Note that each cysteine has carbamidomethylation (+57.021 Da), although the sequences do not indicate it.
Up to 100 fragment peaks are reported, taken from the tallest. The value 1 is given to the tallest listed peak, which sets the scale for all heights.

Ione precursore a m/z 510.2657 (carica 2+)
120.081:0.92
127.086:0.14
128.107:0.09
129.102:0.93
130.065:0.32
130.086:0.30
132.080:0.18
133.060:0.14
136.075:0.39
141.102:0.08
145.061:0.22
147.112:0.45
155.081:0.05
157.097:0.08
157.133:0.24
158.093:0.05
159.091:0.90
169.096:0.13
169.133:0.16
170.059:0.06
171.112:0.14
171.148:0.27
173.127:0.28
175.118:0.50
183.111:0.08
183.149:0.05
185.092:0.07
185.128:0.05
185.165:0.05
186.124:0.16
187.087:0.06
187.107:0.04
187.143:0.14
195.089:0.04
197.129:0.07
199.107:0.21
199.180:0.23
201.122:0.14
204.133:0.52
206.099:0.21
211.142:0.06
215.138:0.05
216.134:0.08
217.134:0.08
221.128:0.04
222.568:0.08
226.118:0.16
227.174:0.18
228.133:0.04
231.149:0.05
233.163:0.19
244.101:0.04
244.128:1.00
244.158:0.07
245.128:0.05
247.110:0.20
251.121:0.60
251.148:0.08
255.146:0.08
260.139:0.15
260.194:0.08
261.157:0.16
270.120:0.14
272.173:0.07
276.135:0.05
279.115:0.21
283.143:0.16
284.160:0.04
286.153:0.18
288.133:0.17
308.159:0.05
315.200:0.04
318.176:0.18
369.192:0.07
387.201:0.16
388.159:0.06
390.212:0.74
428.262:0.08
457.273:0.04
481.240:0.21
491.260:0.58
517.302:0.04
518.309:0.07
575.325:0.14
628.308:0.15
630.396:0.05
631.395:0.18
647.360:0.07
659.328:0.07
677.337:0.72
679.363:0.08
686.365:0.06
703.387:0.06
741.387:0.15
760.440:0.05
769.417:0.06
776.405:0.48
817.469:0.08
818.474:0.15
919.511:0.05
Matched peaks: 147.112 [y1], 204.133 [y2], 390.212 [y3], 491.260 [y4], 677.337 [y5], 776.405 [y6], 145.061 [b2], 244.128 [b3], 129.102 [y1-H2O], 130.086 [y1-NH3], 186.124 [y2-H2O], 187.107 [y2-NH3], 659.328 [y5-H2O], 226.118 [b3-H2O], 216.134 [a3], 369.192 [internal VWT-H2O], 387.201 [internal VWT], 159.091 [immonium W]
Proposed peptides:
- SGVVWTWGK: firm
PTMs: none
Theoretical neutral mass: 1018.5236 Da
Cleavages seen: 7 of 8
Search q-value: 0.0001
Measured neutral mass: 1018.517 Da
Likely also present: MFIFYGNK/2 at m/z 510.25, with 261.157 [y2], 279.115 [b2], 318.176 [y3], 481.240 [y4], 628.308 [y5], 741.387 [y6]

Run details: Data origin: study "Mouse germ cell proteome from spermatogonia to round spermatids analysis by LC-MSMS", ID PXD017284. Sampled organism(s): Mus musculus. Sample details: material: male germ cells; fraction: fraction 5. Protein cleavage by trypsin. Fragmentation was carried out by HCD, with Q Exactive HF as the instrument.